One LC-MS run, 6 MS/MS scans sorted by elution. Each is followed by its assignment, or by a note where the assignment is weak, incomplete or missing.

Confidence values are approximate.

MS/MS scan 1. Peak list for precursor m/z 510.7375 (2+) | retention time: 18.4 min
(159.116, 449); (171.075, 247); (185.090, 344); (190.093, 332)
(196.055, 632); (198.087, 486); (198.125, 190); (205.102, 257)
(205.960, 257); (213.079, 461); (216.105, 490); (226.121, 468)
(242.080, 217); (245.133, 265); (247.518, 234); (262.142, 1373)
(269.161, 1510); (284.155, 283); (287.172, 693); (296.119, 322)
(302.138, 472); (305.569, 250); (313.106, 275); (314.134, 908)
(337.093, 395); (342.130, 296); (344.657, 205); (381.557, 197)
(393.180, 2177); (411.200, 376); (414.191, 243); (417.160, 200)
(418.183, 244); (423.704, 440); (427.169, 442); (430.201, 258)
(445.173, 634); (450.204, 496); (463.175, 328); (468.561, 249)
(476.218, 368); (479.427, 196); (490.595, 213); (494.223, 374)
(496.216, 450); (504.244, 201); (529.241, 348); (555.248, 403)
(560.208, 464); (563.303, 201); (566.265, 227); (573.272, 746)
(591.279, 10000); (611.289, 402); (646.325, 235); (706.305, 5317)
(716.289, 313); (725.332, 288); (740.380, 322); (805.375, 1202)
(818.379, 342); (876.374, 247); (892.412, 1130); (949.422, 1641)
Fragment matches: none
Putative IDs: unidentified

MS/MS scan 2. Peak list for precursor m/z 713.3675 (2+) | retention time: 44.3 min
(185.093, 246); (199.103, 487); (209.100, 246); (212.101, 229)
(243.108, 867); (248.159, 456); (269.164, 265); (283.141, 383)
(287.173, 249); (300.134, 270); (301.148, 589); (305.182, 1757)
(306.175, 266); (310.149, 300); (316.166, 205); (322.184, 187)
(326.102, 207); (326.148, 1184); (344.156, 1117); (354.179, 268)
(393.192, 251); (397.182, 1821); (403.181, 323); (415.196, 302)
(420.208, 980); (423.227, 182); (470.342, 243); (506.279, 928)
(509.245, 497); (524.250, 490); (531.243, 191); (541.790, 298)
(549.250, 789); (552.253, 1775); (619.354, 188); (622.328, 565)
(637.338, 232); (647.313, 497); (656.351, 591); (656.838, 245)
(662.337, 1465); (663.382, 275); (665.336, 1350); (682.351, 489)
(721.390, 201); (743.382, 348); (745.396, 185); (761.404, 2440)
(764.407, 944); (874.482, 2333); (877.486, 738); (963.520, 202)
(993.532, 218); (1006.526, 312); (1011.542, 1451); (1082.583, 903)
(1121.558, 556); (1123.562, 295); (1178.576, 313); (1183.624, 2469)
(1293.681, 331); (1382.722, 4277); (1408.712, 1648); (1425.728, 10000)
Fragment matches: none
Putative IDs: unknown

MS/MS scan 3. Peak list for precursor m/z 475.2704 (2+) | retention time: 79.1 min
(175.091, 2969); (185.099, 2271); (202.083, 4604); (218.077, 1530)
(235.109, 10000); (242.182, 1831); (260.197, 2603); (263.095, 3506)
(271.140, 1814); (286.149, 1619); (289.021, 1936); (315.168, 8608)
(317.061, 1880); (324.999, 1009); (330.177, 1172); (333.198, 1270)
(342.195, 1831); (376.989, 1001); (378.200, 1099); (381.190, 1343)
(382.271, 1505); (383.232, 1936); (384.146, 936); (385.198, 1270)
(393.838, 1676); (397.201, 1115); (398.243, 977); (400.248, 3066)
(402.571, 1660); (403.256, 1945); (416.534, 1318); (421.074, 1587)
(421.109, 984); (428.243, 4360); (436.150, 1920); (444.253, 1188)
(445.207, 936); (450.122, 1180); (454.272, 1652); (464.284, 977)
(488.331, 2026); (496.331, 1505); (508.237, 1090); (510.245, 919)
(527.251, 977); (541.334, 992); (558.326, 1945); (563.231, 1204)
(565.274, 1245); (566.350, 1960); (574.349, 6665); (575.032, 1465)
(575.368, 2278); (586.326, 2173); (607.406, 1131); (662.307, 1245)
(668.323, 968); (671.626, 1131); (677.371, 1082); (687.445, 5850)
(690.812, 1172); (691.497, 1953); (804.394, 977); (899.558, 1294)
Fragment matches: none
Putative IDs: unassigned

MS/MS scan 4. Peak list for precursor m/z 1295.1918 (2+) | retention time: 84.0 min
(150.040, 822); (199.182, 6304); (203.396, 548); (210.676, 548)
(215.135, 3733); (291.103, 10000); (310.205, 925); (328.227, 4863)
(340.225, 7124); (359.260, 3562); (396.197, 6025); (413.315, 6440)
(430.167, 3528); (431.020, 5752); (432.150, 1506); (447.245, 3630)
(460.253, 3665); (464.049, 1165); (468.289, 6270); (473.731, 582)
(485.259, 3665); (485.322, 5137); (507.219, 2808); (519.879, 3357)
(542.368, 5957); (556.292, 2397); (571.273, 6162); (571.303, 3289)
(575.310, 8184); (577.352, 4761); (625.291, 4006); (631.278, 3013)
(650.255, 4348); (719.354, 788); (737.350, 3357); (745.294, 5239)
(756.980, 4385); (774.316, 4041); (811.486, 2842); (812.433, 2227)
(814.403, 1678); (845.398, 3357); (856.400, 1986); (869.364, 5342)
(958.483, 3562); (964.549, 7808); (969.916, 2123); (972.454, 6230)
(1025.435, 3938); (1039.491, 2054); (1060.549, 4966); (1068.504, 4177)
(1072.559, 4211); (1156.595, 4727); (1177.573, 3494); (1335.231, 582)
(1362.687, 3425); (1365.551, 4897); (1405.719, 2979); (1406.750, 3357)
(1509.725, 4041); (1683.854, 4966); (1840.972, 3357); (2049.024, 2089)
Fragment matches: y(5) at 575.310 | y(8) at 964.549 | y(12) at 1405.719 | b(3) at 328.227 | a(2) at 199.182
Putative IDs:
#1 IITITGTQDQIQNAQYLLQNSVK	0.30
#2 anything else	0.70

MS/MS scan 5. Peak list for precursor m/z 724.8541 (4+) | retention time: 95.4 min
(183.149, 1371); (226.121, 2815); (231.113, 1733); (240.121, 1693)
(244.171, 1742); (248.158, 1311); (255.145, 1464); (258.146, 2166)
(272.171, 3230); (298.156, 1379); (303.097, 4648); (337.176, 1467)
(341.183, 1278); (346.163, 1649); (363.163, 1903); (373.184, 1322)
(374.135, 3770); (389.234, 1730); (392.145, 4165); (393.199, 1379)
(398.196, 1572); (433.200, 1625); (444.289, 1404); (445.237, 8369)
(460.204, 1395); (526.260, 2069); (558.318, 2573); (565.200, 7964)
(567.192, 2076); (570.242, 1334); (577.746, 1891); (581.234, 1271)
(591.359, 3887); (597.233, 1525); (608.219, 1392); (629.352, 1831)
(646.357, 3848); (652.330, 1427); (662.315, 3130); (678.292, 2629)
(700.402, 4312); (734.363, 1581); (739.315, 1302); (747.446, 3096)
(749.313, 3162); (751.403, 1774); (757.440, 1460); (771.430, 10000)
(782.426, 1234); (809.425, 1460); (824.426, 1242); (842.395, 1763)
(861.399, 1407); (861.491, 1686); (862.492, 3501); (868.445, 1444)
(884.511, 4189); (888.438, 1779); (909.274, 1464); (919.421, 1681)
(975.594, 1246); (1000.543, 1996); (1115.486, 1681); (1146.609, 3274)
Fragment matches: none
Putative IDs: no confident match

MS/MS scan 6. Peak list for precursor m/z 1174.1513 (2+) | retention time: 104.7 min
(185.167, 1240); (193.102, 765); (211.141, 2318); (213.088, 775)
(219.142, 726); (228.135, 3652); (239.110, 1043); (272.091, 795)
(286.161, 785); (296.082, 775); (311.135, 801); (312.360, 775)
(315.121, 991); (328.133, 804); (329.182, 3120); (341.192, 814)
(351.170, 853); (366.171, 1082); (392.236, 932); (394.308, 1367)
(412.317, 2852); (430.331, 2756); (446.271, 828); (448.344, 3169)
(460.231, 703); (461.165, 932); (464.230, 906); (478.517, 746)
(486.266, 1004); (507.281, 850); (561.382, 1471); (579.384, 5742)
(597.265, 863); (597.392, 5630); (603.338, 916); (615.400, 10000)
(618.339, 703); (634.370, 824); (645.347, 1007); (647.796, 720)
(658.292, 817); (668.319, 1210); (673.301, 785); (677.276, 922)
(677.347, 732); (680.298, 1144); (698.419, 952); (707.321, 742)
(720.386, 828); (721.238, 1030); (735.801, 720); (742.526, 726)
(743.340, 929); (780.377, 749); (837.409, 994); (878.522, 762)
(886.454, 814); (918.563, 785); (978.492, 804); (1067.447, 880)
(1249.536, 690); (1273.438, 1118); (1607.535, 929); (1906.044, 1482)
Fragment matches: none
Putative IDs: unassigned

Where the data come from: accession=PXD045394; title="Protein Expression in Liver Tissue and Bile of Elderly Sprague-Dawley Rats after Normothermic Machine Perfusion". Origin (species): Rattus norvegicus. Liver tissue homogenized and lyophilized; bile after 6 h perfusion; FASP digestion and desalting; nanoHPLC (UltiMate 3000) coupled to ESI-QTOF Impact II; ProteinScape label-free quantification, emPAI for bile. The digesting enzyme was trypsin. The measurements were made on impact II.